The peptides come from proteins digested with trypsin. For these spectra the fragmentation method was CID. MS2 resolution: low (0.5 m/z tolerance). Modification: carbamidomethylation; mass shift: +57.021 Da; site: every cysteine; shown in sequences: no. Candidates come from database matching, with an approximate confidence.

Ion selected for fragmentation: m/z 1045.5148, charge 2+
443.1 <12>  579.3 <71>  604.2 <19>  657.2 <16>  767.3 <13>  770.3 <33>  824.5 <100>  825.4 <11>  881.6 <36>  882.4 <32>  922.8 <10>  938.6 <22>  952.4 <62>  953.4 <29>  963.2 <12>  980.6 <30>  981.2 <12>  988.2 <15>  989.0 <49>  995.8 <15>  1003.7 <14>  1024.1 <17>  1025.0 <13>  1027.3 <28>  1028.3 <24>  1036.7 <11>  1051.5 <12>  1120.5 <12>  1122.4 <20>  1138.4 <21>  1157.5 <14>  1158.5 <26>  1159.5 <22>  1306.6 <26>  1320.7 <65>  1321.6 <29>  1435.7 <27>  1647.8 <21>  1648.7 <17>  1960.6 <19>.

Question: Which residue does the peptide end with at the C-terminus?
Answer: Arginine [R].

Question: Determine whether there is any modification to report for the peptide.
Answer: The answer is no.

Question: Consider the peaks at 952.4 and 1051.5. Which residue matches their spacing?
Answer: A difference of 99.1 is observed; it matches valine (V), residue mass 99.1.

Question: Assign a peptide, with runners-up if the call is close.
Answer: ITIDPDDPTAVANYAQVMR
Conf.: near certain, 99%

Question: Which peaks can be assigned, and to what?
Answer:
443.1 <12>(b4)  579.3 <71>(?)  604.2 <19>(y5)  657.2 <16>(?)  767.3 <13>(y6)  770.3 <33>(b7)  824.5 <100>(y15(2+))  825.4 <11>(?)  881.6 <36>(y7)  882.4 <32>(?)  922.8 <10>(?)  938.6 <22>(y17(2+))  952.4 <62>(y8)  953.4 <29>(y8 M+1)  963.2 <12>(?)  980.6 <30>(?)  981.2 <12>(?)  988.2 <15>(?)  989.0 <49>(y18(2+))  995.8 <15>(?)  1003.7 <14>(?)  1024.1 <17>(?)  1025.0 <13>(?)  1027.3 <28>(?)  1028.3 <24>(?)  1036.7 <11>(p-H2O(2+))  1051.5 <12>(y9)  1120.5 <12>(b11-H2O)  1122.4 <20>(y10)  1138.4 <21>(b11)  1157.5 <14>(?)  1158.5 <26>(?)  1159.5 <22>(?)  1306.6 <26>(b13-NH3)  1320.7 <65>(y12)  1321.6 <29>(y12 M+1)  1435.7 <27>(y13)  1647.8 <21>(y15)  1648.7 <17>(y15 M+1)  1960.6 <19>(?).

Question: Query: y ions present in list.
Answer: y5, y6, y7, y8, y9, y10, y12, y13, y15, y17 and y18.